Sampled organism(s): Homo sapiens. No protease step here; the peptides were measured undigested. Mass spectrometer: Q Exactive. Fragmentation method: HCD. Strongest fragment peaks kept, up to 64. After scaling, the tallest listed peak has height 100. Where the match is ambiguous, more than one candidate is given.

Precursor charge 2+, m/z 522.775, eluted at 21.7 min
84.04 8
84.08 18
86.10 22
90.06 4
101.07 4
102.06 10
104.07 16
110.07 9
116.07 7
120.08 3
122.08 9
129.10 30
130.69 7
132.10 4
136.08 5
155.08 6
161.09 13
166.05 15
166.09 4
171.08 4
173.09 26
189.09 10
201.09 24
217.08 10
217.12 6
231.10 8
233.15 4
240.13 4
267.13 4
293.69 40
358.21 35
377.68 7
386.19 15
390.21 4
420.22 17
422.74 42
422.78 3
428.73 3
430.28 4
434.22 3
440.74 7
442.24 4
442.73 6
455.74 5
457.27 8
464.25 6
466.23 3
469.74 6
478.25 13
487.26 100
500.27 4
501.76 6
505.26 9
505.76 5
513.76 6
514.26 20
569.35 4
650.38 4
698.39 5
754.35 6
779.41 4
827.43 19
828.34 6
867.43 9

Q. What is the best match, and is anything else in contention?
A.
1. AEEERRIAA 0.99

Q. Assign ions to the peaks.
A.
ion	m/z
y1	90.06
y2	161.09
y4	430.28
y5 2+	293.69
y6 2+	358.21
y7 2+	422.74
y8 2+	487.26
b2	201.09
b6 2+	386.19
b7 2+	442.73
b8 2+	478.25
y5-NH3	569.35
y6-NH3	698.39
y7-NH3	827.43
b6-NH3	754.35
b6-NH3 2+	377.68
b7-NH3	867.43
b7-NH3 2+	434.22
b8-NH3 2+	469.74
a2	173.09
precursor-NH3 2+	514.26
E-H2O immonium	84.04
L/I immonium	86.10
E immonium	102.06

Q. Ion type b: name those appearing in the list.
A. b2, b6, b7 and b8.